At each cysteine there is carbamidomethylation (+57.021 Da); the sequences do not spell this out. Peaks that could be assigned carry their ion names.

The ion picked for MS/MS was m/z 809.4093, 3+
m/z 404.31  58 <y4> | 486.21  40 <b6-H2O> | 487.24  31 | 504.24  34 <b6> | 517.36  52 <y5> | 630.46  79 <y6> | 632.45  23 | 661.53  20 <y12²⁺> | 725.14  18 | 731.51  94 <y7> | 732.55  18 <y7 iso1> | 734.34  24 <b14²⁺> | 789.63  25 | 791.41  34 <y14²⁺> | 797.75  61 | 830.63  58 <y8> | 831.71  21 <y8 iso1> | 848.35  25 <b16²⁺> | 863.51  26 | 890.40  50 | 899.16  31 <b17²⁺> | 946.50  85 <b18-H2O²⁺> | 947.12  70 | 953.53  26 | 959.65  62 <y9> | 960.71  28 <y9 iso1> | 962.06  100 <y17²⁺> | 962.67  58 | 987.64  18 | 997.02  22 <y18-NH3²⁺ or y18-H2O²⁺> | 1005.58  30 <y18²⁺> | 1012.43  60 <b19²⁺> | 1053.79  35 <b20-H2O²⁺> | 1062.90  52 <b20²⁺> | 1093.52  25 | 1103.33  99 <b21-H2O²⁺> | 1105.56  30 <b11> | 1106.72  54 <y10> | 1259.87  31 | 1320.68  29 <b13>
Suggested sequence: GGSNTSPEDFLSQFEVTLLTVGK, 99%
Molecular formula: C107H168N26O38; Mass error: +2.0 ppm; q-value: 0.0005; Measured neutral mass: 2425.206 Da

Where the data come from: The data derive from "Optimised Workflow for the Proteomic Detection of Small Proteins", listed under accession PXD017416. The sample originates from Bacillus subtilis subsp. subtilis str. 168. Experimental condition: strain: 168 trp+; material: cells; extract: trypsin digest; method: LTQ Orbitrap Elite, CID. The digesting enzyme was trypsin. Fragmented by CID. The fragment scans are low resolution (about ±0.5 m/z).